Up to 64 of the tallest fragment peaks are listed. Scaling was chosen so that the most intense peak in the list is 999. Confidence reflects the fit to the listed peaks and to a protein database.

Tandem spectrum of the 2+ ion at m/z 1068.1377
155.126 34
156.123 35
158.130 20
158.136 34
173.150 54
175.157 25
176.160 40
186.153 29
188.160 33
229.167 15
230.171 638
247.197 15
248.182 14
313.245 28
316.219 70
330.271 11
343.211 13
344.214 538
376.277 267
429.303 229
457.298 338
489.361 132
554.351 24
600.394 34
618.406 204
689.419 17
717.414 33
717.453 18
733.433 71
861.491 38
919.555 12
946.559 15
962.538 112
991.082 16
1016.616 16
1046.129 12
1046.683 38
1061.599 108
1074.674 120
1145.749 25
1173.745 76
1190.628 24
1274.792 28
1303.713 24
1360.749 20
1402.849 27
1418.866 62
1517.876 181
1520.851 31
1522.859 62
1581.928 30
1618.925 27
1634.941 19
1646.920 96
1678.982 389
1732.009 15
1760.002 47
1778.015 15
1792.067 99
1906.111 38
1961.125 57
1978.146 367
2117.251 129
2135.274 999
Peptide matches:
  (tmt)-NLPYK(tmt)VTQDELK(tmt): almost certain
Mods: a TMT 6/10/11-plex tag on the N-terminus, a TMT 6/10/11-plex tag on K5 and a TMT 6/10/11-plex tag on K12
Monoisotopic mass: 2134.2606 Da
Error: +0.1 ppm
Bonds covered: 11 of 11
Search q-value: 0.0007
Measured neutral mass: 2134.261 Da
Ions assigned:
155.126 34 ?
156.123 35 ?
158.130 20 ?
158.136 34 ?
173.150 54 ?
175.157 25 ?
176.160 40 ?
186.153 29 ?
188.160 33 ?
229.167 15 ?
230.171 638 intact tag
247.197 15 ?
248.182 14 ?
313.245 28 ?
316.219 70 a1
330.271 11 ?
343.211 13 ?
344.214 538 b1
376.277 267 y1
429.303 229 a2
457.298 338 b2
489.361 132 y2
554.351 24 b3
600.394 34 y3-H2O
618.406 204 y3
689.419 17 a4
717.414 33 b4
717.453 18 int(PYK(tmt)V)
733.433 71 y4
861.491 38 y5
919.555 12 ?
946.559 15 int(PYK(tmt)VTQ)
962.538 112 y6
991.082 16 ?
1016.616 16 ?
1046.129 12 ?
1046.683 38 a5
1061.599 108 y7
1074.674 120 b5
1145.749 25 a6
1173.745 76 b6
1190.628 24 ?
1274.792 28 b7
1303.713 24 ?
1360.749 20 ?
1402.849 27 b8
1418.866 62 y8
1517.876 181 b9
1520.851 31 ?
1522.859 62 ?
1581.928 30 y9
1618.925 27 a10
1634.941 19 ?
1646.920 96 b10
1678.982 389 y10
1732.009 15 a11
1760.002 47 b11
1778.015 15 ?
1792.067 99 y11
1906.111 38 ?
1961.125 57 ?
1978.146 367 ?
2117.251 129 ?
2135.274 999 precursor

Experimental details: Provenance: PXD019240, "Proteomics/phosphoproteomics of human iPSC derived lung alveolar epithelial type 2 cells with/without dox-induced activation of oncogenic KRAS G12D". The analysed material came from Homo sapiens. Experimental condition: strain: iPSC line with NKX2-1 GFP and SFTPC tdTomato reporters; material: iPSC-derived alveolar epithelial type 2 cells; genotype: doxycycline-inducible KRAS G12D in AAVS1; extract: whole proteome; tmt mix: doxycycline vs vehicle. Digest: trypsin. Recorded on Q Exactive HF-X. Multiply charged fragments may be listed at their singly charged m/z, since the data were charge-deconvoluted.